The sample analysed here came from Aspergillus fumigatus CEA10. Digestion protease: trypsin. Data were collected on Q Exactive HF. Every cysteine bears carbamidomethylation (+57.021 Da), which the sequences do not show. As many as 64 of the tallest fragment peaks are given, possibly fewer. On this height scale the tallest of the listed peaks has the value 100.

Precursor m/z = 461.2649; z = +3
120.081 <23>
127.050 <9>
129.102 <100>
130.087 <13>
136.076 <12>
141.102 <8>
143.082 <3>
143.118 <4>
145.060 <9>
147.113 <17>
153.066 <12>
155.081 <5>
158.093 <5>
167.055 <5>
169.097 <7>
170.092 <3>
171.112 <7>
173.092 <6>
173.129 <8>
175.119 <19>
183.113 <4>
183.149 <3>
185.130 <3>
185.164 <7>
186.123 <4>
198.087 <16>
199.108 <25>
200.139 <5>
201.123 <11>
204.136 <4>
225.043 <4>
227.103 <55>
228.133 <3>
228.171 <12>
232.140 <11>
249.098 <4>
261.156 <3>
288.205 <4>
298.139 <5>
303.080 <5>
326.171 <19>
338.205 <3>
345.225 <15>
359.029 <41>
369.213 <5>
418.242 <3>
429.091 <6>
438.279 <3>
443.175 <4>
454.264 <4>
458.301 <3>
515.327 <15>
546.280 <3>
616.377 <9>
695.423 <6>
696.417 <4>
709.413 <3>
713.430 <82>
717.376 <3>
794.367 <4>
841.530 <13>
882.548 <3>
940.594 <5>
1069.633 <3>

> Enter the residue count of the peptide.
Residue count: 14.

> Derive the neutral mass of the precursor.
The value is 1380.773 Da, the product of (m/z − 1.00728) and 3.

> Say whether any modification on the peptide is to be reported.
Modifications to report: none.

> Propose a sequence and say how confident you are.
GSAPEVKPTGLIGR
Estimated probability: 99%

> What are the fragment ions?
713.430 [y7], 175.119 [y1], 326.171 [b7-H2O^2+], 198.087 [b3-H2O], 515.327 [y5], 345.225 [y3], 841.530 [y8], 232.140 [y2], 145.060 [b2], 616.377 [y6], 127.050 [b2-H2O], 695.423 [y7-H2O], 158.093 [y1-NH3], 298.139 [int APE], 369.213 [int PTGL], 940.594 [y9], 454.264 [int PEVK], 1069.633 [y10]

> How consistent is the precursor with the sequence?
The calculated value is m/z 461.2648, and the resulting error is +0.3 ppm.

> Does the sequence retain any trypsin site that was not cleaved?
Zero.

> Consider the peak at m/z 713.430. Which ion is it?
m/z 713.430 is assigned as y7, that is, the last 7 residues (PTGLIGR), charge 1+.